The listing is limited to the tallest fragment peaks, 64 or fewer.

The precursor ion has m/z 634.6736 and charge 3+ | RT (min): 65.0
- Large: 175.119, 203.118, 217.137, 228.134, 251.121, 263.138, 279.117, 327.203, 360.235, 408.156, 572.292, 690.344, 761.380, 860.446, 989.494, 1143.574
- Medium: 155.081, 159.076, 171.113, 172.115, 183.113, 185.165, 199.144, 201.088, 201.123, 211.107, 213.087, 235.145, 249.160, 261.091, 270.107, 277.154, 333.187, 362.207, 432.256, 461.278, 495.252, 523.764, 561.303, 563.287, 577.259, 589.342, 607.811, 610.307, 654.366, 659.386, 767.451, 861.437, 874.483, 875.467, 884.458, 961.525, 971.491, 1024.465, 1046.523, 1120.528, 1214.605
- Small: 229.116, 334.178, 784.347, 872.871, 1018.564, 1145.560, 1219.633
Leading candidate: VQVVYVAPGNGGTALDK(cm)R
Conf.: leaning
Not ruled out: none in contention
Measured neutral mass: 1900.999 Da
Fragment matches: 989.49 is y9; 228.13 is b2; 572.29 is y11²⁺; 1143.57 is y11; 175.12 is y1; 327.20 is b3; 362.21 is internal-VVY; 1046.52 is y10; 211.11 is b2-NH3; 495.25 is y9²⁺; 607.81 is y12²⁺; 971.49 is y9-H2O; 875.47 is y8; 1214.61 is y12; 563.29 is y11-H2O²⁺; 523.76 is y10²⁺; 461.28 is internal-VVYV; 334.18 is internal-YVA

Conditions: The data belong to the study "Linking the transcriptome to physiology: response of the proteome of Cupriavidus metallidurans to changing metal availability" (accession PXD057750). Sample origin: Cupriavidus metallidurans CH34. Sample conditions: medium: Tris-buffered mineral salt medium with sodium gluconate. Proteins were proteolysed with trypsin. The measurements used Orbitrap Exploris 480 as the mass spectrometer and HCD for fragmentation.